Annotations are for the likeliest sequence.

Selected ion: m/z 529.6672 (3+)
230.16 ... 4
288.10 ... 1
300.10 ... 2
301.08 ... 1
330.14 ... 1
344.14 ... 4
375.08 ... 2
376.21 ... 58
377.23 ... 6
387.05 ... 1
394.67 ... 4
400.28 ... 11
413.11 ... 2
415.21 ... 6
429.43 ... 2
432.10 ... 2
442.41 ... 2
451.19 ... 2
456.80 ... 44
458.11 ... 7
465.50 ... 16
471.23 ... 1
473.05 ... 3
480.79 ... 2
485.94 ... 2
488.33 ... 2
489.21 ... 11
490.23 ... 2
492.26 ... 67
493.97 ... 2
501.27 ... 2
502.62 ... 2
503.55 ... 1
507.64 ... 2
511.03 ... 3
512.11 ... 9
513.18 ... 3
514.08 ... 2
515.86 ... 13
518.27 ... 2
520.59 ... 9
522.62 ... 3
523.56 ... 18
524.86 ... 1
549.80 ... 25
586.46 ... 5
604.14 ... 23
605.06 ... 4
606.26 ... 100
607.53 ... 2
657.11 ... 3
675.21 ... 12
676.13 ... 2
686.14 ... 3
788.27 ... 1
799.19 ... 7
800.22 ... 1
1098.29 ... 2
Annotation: b1 = 344.14 | y1 = 376.21 | y1 isotope = 377.23 | y5++ = 394.67 | b6++ = 400.28 | b7++ = 456.80 | y2 = 489.21 | y2 isotope = 490.23 | b8++ = 492.26 | precursor-H2O+++ = 523.56 | b9++ = 549.80 | y3 = 604.14 | y3 isotope = 605.06 | b10++ = 606.26 | y4-H2O = 657.11 | y4 = 675.21 | y4 isotope = 676.13 | b5 = 686.14 | b6 = 799.19 | b6 isotope = 800.22 | b9 = 1098.29
Peptide call: [+229.1629]-NSGVVILADLK[+229.1629]
Match confidence: high, 99%
Runners-up: none
Mods: a TMT 6/10/11-plex tag on the N-terminus and a TMT 6/10/11-plex tag on K11; Calculated mass: 1585.9809 Da; Matched intensity: 77%; Measured neutral mass: 1585.980 Da

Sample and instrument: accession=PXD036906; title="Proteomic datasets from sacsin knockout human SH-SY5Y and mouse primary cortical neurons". The origin of the sample is Mus musculus. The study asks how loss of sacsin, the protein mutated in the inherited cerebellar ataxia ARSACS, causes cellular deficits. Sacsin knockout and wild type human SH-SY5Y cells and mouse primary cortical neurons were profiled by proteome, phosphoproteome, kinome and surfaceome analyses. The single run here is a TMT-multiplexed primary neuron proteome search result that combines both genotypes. Enzyme used for proteolysis: trypsin. Fragmented using CID. Fragment m/z values are accurate only to about 0.5.